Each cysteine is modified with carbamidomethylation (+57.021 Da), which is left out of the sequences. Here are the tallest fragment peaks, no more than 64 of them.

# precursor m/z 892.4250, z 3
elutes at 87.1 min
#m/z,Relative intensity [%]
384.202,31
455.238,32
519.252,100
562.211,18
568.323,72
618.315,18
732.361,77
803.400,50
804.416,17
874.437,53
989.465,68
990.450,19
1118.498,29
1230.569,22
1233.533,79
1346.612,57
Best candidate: FVHALPEGYDTVLDEDAANVSAGER - confident
Modified residues: none | Formula: C116H175N31O42 | Monoisotopic mass: 2674.2511 Da | Precursor error: +0.8 ppm | Neutral mass: 2674.253 Da | Residues the ladder does not order: F1-H3, P6-T11, S21-R25
Peak annotations: b3 = 384.202 | b4 = 455.238 | y5 = 519.252 | int PEGYD = 562.211 | b5 = 568.323 | y6 = 618.315 | y7 = 732.361 | y8 = 803.400 | y9 = 874.437 | y10 = 989.465 | y11 = 1118.498 | b11 = 1230.569 | y12 = 1233.533 | y13 = 1346.612

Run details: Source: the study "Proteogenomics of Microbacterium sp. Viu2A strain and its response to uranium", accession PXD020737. The sample was prepared from Microbacterium sp. Shotgun proteomics of the bacterium Microbacterium sp. Viu2A exposed to 10 µM uranyl nitrate versus an unexposed control. Cells were sampled 30 min, 4 h and 24 h after exposure, and proteins were identified against a database derived from the strain's complete genome. Sample conditions: strain: Viu2A. Proteolysis: trypsin. The instrument was Q Exactive HF.